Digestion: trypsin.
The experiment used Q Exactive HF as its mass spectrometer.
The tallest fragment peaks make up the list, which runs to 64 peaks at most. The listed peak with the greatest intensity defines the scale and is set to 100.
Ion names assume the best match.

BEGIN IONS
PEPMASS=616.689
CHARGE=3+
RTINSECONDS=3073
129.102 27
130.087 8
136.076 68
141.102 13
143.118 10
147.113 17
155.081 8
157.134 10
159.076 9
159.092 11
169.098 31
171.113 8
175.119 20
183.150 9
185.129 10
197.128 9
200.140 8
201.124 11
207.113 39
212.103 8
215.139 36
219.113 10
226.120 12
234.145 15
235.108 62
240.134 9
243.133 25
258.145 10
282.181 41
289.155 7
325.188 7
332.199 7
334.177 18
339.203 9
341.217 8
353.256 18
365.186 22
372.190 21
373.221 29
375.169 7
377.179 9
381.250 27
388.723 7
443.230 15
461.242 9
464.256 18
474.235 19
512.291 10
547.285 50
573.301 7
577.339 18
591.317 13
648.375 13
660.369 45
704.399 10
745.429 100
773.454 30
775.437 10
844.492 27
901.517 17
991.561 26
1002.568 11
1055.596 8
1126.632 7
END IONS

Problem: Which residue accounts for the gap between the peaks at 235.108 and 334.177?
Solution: The distance between the peaks is 99.069, which fits the residue mass of valine (V), 99.068.

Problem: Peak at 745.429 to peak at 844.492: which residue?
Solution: The gap equals 99.063 and corresponds to valine (V), which has a residue mass of 99.068.

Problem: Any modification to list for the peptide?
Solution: No modifications to list.

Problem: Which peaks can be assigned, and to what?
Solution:
y1-H2O: 129.102
y1-NH3: 130.087
imm(Y): 136.076
int PA-CO: 141.102
int AV-CO: 143.118
y1: 147.113
int AI-CO: 157.134
int SA: 159.076
int PA: 169.098
int AV: 171.113
int AI: 185.129
int VP: 197.128
a2: 207.113
y2: 234.145
b2: 235.108
int VSA-H2O: 240.134
int VSA: 258.145
int PAL: 282.181
int GVPA: 325.188
b3: 334.177
y3: 365.186
y7++: 373.221
int VPAL: 381.250
y4: 464.256
int PALVM: 512.291
b6-H2O: 573.301
y5: 577.339
b6: 591.317
y6: 648.375
b7: 704.399
y7: 745.429
b8: 775.437
y8: 844.492
y9: 901.517
y10: 1002.568
y11-H2O: 1055.596
y12-H2O: 1126.632

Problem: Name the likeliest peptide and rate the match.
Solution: YAVVSAIAATGVPALVMSK (firm, 99%)